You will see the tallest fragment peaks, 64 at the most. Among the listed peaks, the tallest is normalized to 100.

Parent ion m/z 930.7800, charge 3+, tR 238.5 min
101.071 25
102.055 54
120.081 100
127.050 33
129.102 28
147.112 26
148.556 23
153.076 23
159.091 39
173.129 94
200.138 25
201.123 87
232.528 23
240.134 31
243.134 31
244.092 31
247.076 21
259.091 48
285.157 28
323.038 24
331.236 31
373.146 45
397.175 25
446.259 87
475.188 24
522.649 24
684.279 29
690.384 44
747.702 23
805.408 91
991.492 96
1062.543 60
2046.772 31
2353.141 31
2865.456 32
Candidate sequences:
1. SLQENEEEEIGNLELAWDMLDLAK isolated at M+1 [90%]
Molecular formula: C120H189N29O45S
Theoretical neutral mass: 2788.3113 Da
Backbone bonds with an ion: 7 of 23
Ion assignments:
Imm-Q	101.071
Imm-E	102.055
y1-H2O	129.102
y1	147.112
Imm-W	159.091
a2	173.129
y2-H2O	200.138
b2	201.123
int EI	243.134
int EN	244.092
int DM	247.076
int EE	259.091
int IGN	285.157
y3	331.236
y4	446.259
int DMLD	475.188
b6-NH3	684.279
y6	690.384
y7	805.408
y8	991.492

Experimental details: Sample: Homo sapiens. Enzymatic digestion was performed using trypsin. The experiment used HCD for fragmentation.